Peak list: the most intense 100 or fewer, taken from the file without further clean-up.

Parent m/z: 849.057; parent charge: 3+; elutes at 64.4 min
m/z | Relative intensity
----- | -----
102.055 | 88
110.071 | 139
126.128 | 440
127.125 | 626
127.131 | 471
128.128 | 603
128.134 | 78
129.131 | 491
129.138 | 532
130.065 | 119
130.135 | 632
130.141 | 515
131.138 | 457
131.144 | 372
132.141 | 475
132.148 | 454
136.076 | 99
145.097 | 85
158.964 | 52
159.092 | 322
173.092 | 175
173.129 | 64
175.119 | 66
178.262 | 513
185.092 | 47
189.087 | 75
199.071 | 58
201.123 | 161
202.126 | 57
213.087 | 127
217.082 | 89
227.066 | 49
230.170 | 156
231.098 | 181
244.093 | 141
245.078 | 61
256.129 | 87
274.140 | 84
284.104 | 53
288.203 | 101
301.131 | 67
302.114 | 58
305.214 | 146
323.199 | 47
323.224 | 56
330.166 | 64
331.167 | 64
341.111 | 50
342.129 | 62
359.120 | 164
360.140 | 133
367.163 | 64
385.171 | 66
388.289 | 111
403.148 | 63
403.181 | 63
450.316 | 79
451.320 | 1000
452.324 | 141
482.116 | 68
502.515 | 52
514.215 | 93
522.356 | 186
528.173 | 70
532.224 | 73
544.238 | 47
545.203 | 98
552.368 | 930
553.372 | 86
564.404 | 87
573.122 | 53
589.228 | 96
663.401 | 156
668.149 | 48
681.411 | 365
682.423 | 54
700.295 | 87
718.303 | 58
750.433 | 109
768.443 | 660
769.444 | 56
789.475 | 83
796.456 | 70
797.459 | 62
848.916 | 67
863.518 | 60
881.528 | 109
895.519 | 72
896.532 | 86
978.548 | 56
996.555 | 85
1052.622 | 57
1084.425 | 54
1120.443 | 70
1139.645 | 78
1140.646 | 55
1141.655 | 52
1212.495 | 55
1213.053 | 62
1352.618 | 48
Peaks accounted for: 451.320 y1; 552.368 y2; 681.411 y3; 768.443 y4; 881.528 y5; 996.555 y6; 173.092 b2; 274.140 b3; 403.181 b4; 532.224 b5; 718.303 b6; 1120.443 b10; 663.401 y3-H2O; 750.433 y4-H2O; 863.518 y5-H2O; 978.548 y6-H2O; 256.129 b3-H2O; 385.171 b4-H2O; 514.215 b5-H2O; 700.295 b6-H2O; 145.097 a2; 173.129 int(LS-CO); 189.087 int(SE-CO); 199.071 int(SE-H2O); 201.123 int(LS); 213.087 int(TE-H2O); 217.082 int(SE); 227.066 int(ED-H2O); 231.098 int(TE); 244.093 int(NE); 245.078 int(ED); 301.131 int(WN); 302.114 int(DW); 330.166 int(LSE); 341.111 int(NED-H2O); 342.129 int(TEE-H2O); 359.120 int(NED); 360.140 int(TEE); 403.148 int(GTED); 545.203 int(EDWN); 102.055 imm. E; 159.092 imm. W; 305.214 whole tag; 126.128 tag reporter; 127.125 tag reporter; 127.131 tag reporter; 128.128 tag reporter; 128.134 tag reporter; 129.131 tag reporter; 129.138 tag reporter; 130.135 tag reporter; 130.141 tag reporter; 131.138 tag reporter; 131.144 tag reporter; 132.141 tag reporter; 132.148 tag reporter; 202.126 int(LS) iso1; 452.324 y1 iso1; 553.372 y2 iso1; 769.444 y4 iso1
Peptide: TATEEWGTEDWNEDLSETK(+304.21)
ID confidence: 0.99
Chemical formula: C103[13C]7H162N24[15N]2O43 | Bonds covered: 12 of 18 | Residues whose order the peaks leave open: T1-A2, G7-D10, W11-E13

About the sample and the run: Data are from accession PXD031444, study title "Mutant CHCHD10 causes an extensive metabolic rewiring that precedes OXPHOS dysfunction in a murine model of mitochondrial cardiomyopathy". The sample material stems from Mus musculus. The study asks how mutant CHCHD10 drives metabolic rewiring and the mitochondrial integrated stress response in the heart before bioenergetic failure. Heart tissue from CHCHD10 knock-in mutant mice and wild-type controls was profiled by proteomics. Sample conditions: material: heart. The proteins had been digested by trypsin. Setup: Orbitrap Fusion Lumos, HCD.